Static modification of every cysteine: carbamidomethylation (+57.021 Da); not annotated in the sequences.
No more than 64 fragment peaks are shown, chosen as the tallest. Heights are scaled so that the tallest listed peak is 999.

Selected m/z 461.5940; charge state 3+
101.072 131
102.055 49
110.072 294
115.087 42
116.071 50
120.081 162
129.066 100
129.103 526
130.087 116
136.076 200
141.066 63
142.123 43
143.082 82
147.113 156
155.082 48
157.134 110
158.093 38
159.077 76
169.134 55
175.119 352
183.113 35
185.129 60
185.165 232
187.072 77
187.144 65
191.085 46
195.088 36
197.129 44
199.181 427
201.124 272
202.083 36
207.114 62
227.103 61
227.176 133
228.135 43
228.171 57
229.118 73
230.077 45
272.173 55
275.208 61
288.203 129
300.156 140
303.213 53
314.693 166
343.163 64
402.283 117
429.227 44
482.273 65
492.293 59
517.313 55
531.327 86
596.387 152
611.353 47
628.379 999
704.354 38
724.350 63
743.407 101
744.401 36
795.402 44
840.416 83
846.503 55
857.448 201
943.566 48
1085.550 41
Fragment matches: y1+ +R = 175.119, y2+ +K = 303.213, y3+ +V = 402.283, y4+ +E = 531.327, y5+ +P = 628.379, y5++ = 314.693, y6+ +D = 743.407, y7+ +N = 857.448, y7++ = 429.227, b2+ +IL = 227.176, y1-NH3+ = 158.093, y5-NH3+ = 611.353, y7-NH3+ = 840.416, a2+ = 199.181, internal LAD = 300.156, internal DIN = 343.163, immonium E = 102.055
Interpretation: ILADINDPEVKR
Estimated probability: 99%
Molecular formula: C60H103N17O20 | Source protein: Large ribosomal subunit protein mL38 (mrpl35, Q7RXV8) | Organism: Neurospora crassa | Neutral mass: 1381.760 Da

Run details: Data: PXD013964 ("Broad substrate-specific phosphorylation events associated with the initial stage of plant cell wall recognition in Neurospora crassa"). Sample origin: Neurospora crassa. Sample details: strain: FGSC 2489; genotype: wild type; medium: Vogel's salts, pre-grown on 2% sucrose; treatment: D-galacturonic acid + L-rhamnose; dose: 1 mM each; time: 2 minute. Protein digestion was performed with trypsin. Instrument = Q Exactive.